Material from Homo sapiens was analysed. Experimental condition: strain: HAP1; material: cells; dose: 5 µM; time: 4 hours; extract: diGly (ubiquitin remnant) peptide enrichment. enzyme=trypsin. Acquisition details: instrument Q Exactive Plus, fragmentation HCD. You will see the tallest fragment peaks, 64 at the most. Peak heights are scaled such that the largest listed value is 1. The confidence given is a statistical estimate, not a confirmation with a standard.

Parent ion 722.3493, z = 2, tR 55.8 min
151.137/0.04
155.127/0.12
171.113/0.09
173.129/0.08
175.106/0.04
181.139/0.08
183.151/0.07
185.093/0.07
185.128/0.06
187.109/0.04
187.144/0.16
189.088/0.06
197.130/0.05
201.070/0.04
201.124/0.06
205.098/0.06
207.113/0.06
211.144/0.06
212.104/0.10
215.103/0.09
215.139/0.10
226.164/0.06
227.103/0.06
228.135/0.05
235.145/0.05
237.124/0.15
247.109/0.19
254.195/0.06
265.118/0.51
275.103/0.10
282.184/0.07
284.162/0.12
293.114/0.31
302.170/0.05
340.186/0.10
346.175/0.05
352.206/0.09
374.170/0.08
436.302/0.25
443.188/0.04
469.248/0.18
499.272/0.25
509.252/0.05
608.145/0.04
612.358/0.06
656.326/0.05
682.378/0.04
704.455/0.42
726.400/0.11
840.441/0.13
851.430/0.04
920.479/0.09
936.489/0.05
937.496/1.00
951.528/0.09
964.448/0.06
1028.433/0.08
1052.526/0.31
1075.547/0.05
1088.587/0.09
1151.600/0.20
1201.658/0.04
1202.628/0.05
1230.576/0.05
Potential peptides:
1) EYVDPNNIFGNR(+6.02) (almost certain)
Calculated monoisotopic mass: 1442.6886 Da | Precursor mass error: -3.1 ppm | Bonds covered: 9 of 11 | Neutral mass: 1442.684 Da | Order not shown by the fragments: E1-Y2, G10-N11
Peaks accounted for:
y1	181.14
int(VD-CO)	187.11
int(FG)	205.10
int(PN)	212.10
int(VD)	215.10
int(NI)	228.14
a2	265.12
b2-H2O	275.10
b2	293.11
y3	352.21
b3-H2O	374.17
y8 2+	469.25
y4	499.27
y5	612.36
y6	726.40
y7	840.44
y8-NH3	920.48
y8	937.50
y9	1052.53
y10	1151.60